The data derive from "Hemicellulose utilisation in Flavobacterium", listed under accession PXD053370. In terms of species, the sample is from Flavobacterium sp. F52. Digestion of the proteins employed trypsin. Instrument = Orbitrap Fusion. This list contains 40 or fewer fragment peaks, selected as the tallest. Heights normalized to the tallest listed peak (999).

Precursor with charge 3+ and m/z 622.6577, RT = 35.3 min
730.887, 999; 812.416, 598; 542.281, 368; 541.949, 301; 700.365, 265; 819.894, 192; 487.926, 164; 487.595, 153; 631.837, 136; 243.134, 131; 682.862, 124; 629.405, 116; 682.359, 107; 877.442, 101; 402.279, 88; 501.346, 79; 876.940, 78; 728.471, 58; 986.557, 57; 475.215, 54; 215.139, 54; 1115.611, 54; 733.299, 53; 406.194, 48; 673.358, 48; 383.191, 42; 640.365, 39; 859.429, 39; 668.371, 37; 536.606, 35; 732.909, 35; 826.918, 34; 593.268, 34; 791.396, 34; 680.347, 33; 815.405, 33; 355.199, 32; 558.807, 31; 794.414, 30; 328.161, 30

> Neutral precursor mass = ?
1864.951 Da [(m/z − 1.00728) × 3].

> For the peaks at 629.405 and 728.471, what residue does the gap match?
It works out to 99.066, which fits valine (V) (residue mass 99.068).

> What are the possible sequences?
LEYPTFEEEVQVVKR
Conf.: 99%

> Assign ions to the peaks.
a2 (215.14); b2 (243.13); y3 (402.28); b3 (406.19); int PTFE (475.22); y12(3+) (487.60); y12(3+)+i (487.93); y4 (501.35); y13(3+) (541.95); y13(3+)+i (542.28); y5 (629.41); y10(2+) (631.84); y11-18(2+) (673.36); y11(2+) (682.36); y11(2+)+i (682.86); y6 (728.47); y12(2+) (730.89); int PTFEEE (733.30); y13(2+) (812.42); y14(2+) (876.94); y14(2+)+i (877.44); y8 (986.56)